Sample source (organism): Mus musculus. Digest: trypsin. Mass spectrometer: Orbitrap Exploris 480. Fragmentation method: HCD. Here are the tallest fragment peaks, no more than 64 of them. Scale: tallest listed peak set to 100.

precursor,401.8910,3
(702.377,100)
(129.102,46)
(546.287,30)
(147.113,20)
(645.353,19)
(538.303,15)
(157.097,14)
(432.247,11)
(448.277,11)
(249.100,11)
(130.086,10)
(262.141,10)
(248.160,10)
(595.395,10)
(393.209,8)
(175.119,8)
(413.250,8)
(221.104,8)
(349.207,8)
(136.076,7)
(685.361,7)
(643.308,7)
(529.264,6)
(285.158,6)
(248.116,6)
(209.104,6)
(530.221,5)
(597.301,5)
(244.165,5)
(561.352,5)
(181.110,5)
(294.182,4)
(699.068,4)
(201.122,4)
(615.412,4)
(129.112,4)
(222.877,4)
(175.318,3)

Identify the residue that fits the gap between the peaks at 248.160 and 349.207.
Delta = 101.047; match: threonine (T) (residue mass 101.048).

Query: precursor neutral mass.
Using (m/z − 1.00728) × 3, the mass is 1202.651 Da.

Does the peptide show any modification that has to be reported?
No reportable modification.

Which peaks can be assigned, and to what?
y1	147.113
y2	248.160
y3	349.207
y4	448.277
b5	530.221
b6	643.308
y1-H2O	129.102
y1-NH3	130.086

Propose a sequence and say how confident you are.
NDKGDIIVTTK
Probability correct: 0.99
Alternatives: -

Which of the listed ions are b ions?
b5 and b6.

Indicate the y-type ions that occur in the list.
y1, y2, y3 and y4.

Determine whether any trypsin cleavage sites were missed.
1 found, after K3.